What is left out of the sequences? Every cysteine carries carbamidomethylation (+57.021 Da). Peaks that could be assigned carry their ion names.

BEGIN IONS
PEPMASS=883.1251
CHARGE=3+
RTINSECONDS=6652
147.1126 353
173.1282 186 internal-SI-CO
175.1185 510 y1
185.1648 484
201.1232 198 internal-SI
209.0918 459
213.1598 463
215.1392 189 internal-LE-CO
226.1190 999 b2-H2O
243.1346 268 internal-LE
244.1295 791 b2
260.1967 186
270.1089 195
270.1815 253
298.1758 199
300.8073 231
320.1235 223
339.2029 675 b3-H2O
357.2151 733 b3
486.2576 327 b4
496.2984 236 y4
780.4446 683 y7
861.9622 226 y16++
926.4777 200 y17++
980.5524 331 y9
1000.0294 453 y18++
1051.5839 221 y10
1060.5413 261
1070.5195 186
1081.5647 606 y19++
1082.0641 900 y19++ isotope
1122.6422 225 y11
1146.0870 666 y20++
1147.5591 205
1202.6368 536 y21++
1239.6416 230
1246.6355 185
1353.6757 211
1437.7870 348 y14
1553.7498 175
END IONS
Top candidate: DKLEYFEERPFAAASIGQVHLAR
P(correct): 0.99
Elemental formula: C120H183N33O35
Error: -0.7 ppm
Share of listed intensity explained: 70%
Cleavages seen: 13 of 22
Stretches of unproven order: D1-K2, E8-R9, P10-A12, S15-I16, G17-V19, H20-A22

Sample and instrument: Sample species: Rattus norvegicus. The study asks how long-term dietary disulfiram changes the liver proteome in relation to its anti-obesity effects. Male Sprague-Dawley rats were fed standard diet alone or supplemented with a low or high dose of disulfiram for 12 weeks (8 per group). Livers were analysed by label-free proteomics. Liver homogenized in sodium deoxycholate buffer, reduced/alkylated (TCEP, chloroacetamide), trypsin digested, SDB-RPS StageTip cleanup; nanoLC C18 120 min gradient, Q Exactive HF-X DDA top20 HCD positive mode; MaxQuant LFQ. Experimental condition: strain: Sprague-Dawley; material: liver; treatment: none (standard diet alone); dose: 0 mg/kg body weight; medium: standard diet; time: 12 weeks. Proteins were subjected to digestion with trypsin. Acquired with HCD fragmentation.